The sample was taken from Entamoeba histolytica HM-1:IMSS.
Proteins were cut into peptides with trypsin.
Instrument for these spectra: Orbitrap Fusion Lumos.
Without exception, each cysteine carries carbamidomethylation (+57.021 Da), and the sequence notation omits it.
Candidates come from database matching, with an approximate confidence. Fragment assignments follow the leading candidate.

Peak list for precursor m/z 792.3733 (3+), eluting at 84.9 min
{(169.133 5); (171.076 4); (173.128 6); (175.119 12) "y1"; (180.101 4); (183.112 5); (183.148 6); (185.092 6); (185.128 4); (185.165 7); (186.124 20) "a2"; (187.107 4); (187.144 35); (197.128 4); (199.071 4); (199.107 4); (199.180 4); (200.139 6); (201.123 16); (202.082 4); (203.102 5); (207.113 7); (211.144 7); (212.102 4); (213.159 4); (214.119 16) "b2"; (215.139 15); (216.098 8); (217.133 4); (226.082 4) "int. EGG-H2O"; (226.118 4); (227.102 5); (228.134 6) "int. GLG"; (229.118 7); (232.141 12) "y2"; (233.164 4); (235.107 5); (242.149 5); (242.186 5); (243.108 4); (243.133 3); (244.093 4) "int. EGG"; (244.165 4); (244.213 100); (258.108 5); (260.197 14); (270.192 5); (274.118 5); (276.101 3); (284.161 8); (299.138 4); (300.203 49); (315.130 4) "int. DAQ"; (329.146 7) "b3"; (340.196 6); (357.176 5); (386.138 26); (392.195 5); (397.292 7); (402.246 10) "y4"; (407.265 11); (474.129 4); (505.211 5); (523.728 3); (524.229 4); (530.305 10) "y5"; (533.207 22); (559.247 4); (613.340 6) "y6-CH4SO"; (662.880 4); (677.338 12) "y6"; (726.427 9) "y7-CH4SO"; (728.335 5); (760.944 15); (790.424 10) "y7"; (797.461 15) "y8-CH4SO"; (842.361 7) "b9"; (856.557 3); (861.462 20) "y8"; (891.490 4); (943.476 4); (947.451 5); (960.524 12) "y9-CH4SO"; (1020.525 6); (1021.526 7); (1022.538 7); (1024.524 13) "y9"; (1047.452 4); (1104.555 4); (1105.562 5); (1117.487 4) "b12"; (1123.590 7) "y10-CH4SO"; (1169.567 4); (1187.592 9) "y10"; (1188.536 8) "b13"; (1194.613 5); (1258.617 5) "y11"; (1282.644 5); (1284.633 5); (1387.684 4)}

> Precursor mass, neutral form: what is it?
2374.098 Da; that is (m/z − 1.00728) times 3.

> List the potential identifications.
NVDAQEGGAFGAAYYALM[Oxidation]QGLGR [high]

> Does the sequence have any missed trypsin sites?
Count: 0.

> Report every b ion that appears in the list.
b2, b3, b9, b12 and b13.

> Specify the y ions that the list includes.
y1, y2, y4, y5, y6, y7, y8, y9, y10 and y11.